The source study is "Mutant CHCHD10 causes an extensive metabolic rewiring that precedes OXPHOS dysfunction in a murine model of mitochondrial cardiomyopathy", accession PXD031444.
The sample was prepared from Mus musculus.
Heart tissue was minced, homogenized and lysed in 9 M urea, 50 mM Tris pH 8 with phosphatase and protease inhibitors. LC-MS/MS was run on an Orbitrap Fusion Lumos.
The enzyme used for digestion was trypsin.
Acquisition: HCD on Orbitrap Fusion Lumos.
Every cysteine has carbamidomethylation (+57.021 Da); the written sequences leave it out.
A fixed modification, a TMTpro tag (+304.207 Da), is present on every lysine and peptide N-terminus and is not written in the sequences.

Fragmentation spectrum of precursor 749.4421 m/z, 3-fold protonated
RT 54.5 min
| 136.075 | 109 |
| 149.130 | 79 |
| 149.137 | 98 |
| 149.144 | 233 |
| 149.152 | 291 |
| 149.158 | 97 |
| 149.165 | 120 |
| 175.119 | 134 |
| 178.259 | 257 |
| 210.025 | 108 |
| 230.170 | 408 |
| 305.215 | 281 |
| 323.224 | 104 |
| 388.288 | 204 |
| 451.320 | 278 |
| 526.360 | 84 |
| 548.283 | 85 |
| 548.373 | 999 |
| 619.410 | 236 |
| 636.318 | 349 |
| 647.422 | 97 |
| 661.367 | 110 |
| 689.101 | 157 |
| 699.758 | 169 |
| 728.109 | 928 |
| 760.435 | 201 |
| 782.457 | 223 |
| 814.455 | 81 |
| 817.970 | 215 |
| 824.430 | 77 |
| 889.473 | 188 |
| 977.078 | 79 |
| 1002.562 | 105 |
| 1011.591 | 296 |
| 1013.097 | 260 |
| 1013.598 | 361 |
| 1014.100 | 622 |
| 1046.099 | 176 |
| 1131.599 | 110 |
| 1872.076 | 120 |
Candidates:
- M(ox)CLVEIEKAPK [0.99]
PTMs: oxidation on M1
Elemental formula: C81[13C]21H175N17[15N]6O27S2
Theoretical neutral mass: 2245.2996 Da
Matched intensity: 42%
Bond coverage: 6 of 10
From protein: NADH-ubiquinone oxidoreductase 75 kDa subunit, mitochondrial (Ndufs1, Q91VD9)
Protein positions: 77-87
Organism: Mus musculus
Order taken from the database: M1-V4, I6-E7
Matched peaks:
548.373	y2
728.109	parent-CH4SO+++
305.215	whole tag
451.320	y1
619.410	y3
760.435	b4-CH4SO
889.473	b5-CH4SO
661.367	b3-CH4SO
1131.599	b7-CH4SO
1002.562	b6-CH4SO
647.422	y6++
548.283	b2-CH4SO
526.360	y4++
814.455	b8++
824.430	b4